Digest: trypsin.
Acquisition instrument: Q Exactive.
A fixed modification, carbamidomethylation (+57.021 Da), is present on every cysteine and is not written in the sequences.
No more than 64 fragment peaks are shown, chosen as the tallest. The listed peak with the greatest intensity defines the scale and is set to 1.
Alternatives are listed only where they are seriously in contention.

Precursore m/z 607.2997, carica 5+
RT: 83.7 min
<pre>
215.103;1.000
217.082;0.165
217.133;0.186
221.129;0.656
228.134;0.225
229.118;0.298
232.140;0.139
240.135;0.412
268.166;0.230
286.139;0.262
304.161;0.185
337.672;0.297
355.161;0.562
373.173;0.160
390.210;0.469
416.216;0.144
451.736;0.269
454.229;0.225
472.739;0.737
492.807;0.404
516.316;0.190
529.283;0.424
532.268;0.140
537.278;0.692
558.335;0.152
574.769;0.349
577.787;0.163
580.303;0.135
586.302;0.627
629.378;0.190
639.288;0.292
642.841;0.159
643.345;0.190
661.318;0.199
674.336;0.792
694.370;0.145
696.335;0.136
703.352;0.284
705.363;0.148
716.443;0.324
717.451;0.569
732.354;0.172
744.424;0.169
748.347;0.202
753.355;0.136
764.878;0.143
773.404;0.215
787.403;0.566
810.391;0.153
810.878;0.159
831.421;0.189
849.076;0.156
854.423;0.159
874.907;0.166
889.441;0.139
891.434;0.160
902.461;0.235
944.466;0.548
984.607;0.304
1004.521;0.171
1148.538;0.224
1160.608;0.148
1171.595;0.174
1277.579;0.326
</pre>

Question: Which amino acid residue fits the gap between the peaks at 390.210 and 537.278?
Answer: Observed difference: 147.068. Matching residue: phenylalanine (F). Residue mass: 147.068.

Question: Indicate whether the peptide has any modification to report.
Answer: The answer is no.

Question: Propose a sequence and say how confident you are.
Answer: DVASVPFAHAHGLAMDELNLGNVHFGTGR
Probability correct: 99%

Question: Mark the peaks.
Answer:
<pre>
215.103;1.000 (b(2))
217.082;0.165 (unknown)
217.133;0.186 (unknown)
221.129;0.656 (unknown)
228.134;0.225 (internal LN)
229.118;0.298 (unknown)
232.140;0.139 (y(2))
240.135;0.412 (unknown)
268.166;0.230 (unknown)
286.139;0.262 (b(3))
304.161;0.185 (unknown)
337.672;0.297 (y(6)^2+)
355.161;0.562 (b(4)-H2O)
373.173;0.160 (b(4))
390.210;0.469 (y(4))
416.216;0.144 (unknown)
451.736;0.269 (unknown)
454.229;0.225 (b(5)-H2O)
472.739;0.737 (y(9)^2+)
492.807;0.404 (unknown)
516.316;0.190 (unknown)
529.283;0.424 (y(10)^2+)
532.268;0.140 (unknown)
537.278;0.692 (y(5))
558.335;0.152 (unknown)
574.769;0.349 (unknown)
577.787;0.163 (y(11)-NH3^2+)
580.303;0.135 (unknown)
586.302;0.627 (y(11)^2+)
629.378;0.190 (unknown)
639.288;0.292 (unknown)
642.841;0.159 (y(12)^2+)
643.345;0.190 (y(12)^2+ iso1)
661.318;0.199 (internal PFAHAH)
674.336;0.792 (y(6))
694.370;0.145 (unknown)
696.335;0.136 (unknown)
703.352;0.284 (unknown)
705.363;0.148 (unknown)
716.443;0.324 (unknown)
717.451;0.569 (unknown)
732.354;0.172 (unknown)
744.424;0.169 (unknown)
748.347;0.202 (unknown)
753.355;0.136 (unknown)
764.878;0.143 (y(14)^2+)
773.404;0.215 (y(7))
787.403;0.566 (b(8))
810.391;0.153 (b(16)^2+)
810.878;0.159 (unknown)
831.421;0.189 (unknown)
849.076;0.156 (unknown)
854.423;0.159 (y(24)^3+)
874.907;0.166 (b(17)^2+)
889.441;0.139 (unknown)
891.434;0.160 (unknown)
902.461;0.235 (unknown)
944.466;0.548 (y(9))
984.607;0.304 (unknown)
1004.521;0.171 (unknown)
1148.538;0.224 (unknown)
1160.608;0.148 (unknown)
1171.595;0.174 (y(11))
1277.579;0.326 (unknown)
</pre>

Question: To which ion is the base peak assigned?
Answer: At m/z 215.103: b(2), corresponding to the first 2 residues (DV), charge 1+.

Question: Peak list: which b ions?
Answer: b2, b3, b4, b8, b16 and b17.